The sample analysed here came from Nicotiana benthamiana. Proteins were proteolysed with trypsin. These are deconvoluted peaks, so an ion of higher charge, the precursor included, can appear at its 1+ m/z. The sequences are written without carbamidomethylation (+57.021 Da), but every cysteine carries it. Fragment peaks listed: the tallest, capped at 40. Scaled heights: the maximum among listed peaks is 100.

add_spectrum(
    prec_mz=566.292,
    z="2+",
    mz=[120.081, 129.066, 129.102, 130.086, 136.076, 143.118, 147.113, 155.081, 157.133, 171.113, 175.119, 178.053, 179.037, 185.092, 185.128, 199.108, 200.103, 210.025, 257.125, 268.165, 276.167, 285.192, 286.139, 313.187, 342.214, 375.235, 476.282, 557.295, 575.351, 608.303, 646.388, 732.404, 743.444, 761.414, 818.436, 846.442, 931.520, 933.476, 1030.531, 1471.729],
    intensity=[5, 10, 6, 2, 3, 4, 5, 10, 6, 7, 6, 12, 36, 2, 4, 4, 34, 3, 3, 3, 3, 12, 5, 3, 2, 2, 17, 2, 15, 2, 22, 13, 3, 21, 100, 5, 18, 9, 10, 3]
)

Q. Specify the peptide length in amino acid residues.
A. A total of 10 residues.

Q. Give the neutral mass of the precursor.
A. 1130.569 Da, where the mass equals 2 times (m/z − 1.00728).

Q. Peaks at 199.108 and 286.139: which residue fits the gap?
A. Observed difference: 87.031. Matching residue: serine (S). Residue mass: 87.032.

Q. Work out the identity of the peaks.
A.
m/z 120.081: imm(F)
m/z 129.102: y1-H2O
m/z 130.086: y1-NH3
m/z 147.113: y1
m/z 171.113: a2
m/z 199.108: b2
m/z 286.139: b3
m/z 732.404: y6
m/z 846.442: y7
m/z 933.476: y8
m/z 1030.531: y9

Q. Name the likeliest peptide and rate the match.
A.
  TPSNPNNFLK (high, 99%)

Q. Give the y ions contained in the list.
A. y1, y6, y7, y8 and y9.

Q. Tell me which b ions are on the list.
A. b2 and b3.

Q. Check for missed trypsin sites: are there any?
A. Missed sites: 0.

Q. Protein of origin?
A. Telomerase Cajal body protein 1 (LOC104219074, A0A1U7W037, Nicotiana sylvestris), residues 64 to 73 (shared; other genes: 2).